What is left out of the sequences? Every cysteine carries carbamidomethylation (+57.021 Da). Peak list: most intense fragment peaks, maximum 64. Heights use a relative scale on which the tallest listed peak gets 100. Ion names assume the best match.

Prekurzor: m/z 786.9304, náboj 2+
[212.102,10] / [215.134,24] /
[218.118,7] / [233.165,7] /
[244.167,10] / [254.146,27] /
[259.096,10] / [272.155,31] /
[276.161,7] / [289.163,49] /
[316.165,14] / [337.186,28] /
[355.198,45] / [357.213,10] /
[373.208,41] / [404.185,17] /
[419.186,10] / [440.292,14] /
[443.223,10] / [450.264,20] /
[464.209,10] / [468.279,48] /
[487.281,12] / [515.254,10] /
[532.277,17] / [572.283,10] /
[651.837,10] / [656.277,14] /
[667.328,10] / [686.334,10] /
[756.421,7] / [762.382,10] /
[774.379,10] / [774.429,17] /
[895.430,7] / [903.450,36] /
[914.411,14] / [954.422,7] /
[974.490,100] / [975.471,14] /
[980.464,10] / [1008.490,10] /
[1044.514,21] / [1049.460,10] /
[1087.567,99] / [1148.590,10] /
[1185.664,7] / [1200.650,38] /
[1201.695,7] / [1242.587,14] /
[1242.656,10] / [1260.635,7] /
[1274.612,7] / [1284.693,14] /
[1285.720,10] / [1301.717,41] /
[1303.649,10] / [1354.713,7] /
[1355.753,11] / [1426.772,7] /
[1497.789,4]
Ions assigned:
* 974.49 = y8
* 1087.57 = y9
* 289.16 = y2
* 468.28 = b5-H2O
* 355.20 = b4-H2O
* 373.21 = b4
* 1301.72 = y11
* 1200.65 = y10
* 903.45 = y7
* 272.16 = b3
* 254.15 = b3-H2O
* 404.19 = y3
* 532.28 = y4
* 1284.69 = b12
* 244.17 = a3
* 357.21 = IKD internal
* 443.22 = y7-H2O^2+
* 515.25 = y4-NH3
* 1497.79 = y13-H2O
Ranking:
1. GTITIIAEEIKDNR [0.99]
PTMs: none; Calculated mass: 1571.8519 Da; Explained intensity: 58%; Backbone bonds with an ion: 8 of 13; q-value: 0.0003; From protein: Copine III (cpne3, A0A8C7SAQ8); Residues: 142-155; Taxon: Oncorhynchus mykiss; Neutral mass: 1571.846 Da; Order not fixed by the main ion series: G1-I3, E8-I10, N13-R14

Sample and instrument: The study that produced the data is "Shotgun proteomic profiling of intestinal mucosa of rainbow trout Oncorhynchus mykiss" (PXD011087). The sample was sourced from Oncorhynchus mykiss. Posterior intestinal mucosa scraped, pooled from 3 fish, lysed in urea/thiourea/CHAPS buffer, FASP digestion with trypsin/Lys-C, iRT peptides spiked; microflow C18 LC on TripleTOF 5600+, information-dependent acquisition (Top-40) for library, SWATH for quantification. Recorded for this sample: material: posterior intestinal mucosa; treatment: Yersinia ruckeri biotype 2 (A7959-11) bath exposure; time: 3 days post exposure; extract: FASP tryptic digest. Proteins were cut into peptides with trypsin. The instrument used was TripleTOF 5600.